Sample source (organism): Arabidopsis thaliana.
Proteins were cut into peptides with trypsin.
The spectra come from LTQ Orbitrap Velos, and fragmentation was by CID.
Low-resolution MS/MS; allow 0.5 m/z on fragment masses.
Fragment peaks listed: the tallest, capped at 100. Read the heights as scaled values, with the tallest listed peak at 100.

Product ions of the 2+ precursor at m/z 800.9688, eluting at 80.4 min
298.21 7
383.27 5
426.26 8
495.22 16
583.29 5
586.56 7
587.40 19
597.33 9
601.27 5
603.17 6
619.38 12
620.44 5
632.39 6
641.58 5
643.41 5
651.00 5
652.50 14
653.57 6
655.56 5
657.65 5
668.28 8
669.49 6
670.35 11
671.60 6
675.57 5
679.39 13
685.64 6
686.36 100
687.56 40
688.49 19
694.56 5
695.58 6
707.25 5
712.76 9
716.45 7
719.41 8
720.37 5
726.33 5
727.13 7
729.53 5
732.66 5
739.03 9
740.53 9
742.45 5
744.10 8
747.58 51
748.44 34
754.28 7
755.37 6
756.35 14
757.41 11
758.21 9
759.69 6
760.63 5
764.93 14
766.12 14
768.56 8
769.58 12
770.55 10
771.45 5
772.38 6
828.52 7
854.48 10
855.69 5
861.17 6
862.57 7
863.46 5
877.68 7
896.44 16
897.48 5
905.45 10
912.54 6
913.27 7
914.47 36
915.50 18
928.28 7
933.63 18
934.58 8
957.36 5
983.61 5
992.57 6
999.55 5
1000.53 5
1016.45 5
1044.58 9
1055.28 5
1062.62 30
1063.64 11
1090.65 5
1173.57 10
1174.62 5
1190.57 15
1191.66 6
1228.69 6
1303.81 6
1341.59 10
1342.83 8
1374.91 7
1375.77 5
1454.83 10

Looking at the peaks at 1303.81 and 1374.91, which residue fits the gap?
Taking the difference yields 71.10, in agreement with alanine (A), residue mass 71.04.

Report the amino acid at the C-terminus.
It is lysine (K).

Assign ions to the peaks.
619.38 (y5) | 747.58 (y6 +K) | 862.57 (y7 +D) | 933.63 (y8 +A) | 1062.62 (y9 +E) | 1190.57 (y10 +Q) | 1303.81 (y11 +L) | 652.50 (y11(2+)) | 1374.91 (y12 +A) | 298.21 (b3 +LLA) | 668.28 (b6 +LQE) | 854.48 (b8 +AD) | 1341.59 (b12) | 1454.83 (b13 +I) | 729.53 (y6-H2O) | 1044.58 (y9-H2O) | 1173.57 (y10-NH3) | 383.27 (a4) | 620.44 (y5 13C) | 863.46 (y7 13C) | 934.58 (y8 13C) | 1063.64 (y9 13C) | 1174.62 (y10-NH3 13C) | 1191.66 (y10 13C) | 1375.77 (y12 13C)

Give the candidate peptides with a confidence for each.
LLALQEADKPYVIK
Posterior probability: 0.99
Lower-ranked matches: none close